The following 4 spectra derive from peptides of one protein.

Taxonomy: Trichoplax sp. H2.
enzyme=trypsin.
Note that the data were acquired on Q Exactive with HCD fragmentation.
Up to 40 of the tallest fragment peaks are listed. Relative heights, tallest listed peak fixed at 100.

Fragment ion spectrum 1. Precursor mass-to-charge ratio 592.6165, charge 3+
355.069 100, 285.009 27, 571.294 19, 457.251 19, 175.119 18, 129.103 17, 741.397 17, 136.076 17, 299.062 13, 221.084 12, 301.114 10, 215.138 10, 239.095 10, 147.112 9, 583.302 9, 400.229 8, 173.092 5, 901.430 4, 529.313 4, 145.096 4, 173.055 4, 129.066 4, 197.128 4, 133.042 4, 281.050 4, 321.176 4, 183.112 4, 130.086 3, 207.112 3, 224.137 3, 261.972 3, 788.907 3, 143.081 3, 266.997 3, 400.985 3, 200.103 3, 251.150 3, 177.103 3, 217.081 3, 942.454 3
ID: GDQLTATSTC[Carbamidomethyl]GLNGPQR (confident, 99%)
Annotation:
133.042: C(cam) immonium
173.055: b2
175.119: y1
301.114: b3
400.229: y3
457.251: y4
571.294: y5
741.397: y7
901.430: y8

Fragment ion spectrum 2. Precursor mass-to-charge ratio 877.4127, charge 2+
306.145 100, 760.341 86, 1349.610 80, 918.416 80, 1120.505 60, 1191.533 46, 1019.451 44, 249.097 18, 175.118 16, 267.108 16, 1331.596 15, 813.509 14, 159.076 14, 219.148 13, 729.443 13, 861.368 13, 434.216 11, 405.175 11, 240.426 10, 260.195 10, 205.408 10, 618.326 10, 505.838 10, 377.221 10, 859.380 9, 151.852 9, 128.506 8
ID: TGFVGTATTGTPNDC[Carbamidomethyl]VR (confident, 99%)
Annotation:
159.076: b2
175.118: y1
306.145: b3
434.216: y3
760.341: y6
918.416: y8
1019.451: y9
1120.505: y10
1191.533: y11
1331.596: y13-H2O
1349.610: y13

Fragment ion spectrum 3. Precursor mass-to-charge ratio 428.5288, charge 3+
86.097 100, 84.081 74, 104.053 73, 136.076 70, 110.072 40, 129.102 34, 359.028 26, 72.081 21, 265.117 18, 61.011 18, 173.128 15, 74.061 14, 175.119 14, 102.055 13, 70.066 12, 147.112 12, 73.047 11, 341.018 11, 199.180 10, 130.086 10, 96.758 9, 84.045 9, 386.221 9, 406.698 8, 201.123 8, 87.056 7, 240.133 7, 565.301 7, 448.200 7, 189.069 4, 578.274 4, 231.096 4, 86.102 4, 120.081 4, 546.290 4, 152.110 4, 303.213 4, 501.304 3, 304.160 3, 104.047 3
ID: MGSLSTEC[Carbamidomethyl]DRK (confident, 99%)
Annotation:
74.061: y1 2+
84.045: E-H2O immonium
84.081: K-NH3 immonium
86.097: L/I immonium
102.055: E immonium
104.053: M immonium
129.102: y1-H2O
130.086: y1-NH3
147.112: y1
152.110: y2 2+
189.069: b2
303.213: y2
448.200: y7 2+
578.274: y4

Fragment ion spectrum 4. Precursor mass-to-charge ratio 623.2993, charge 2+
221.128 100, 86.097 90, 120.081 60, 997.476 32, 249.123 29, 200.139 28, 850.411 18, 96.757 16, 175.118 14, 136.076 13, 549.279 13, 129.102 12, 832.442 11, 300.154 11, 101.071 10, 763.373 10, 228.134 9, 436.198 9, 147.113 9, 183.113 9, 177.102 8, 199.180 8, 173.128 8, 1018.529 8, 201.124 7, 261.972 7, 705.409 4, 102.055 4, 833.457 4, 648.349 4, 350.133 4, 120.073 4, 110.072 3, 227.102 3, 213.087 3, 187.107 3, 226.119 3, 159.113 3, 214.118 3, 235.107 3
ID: TFFSDVIC[Carbamidomethyl]TR (confident, 99%)
Annotation:
86.097: L/I immonium
120.081: F immonium
175.118: y1
221.128: a2
235.107: internal FS
249.123: b2
350.133: internal FSD
436.198: y3
549.279: y4
648.349: y5
763.373: y6
850.411: y7
997.476: y8

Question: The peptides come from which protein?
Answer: Uncharacterized protein (TRIADDRAFT_24524, B3RUG1, Trichoplax adhaerens).

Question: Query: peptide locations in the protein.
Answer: GDQLTATSTCGLNGPQR (45-61), TFFSDVICTR (178-187), TGFVGTATTGTPNDCVR (874-890), MGSLSTECDRK (1106-1116).

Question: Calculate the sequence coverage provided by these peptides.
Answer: Covered: 55 of 1161 residues = 5%.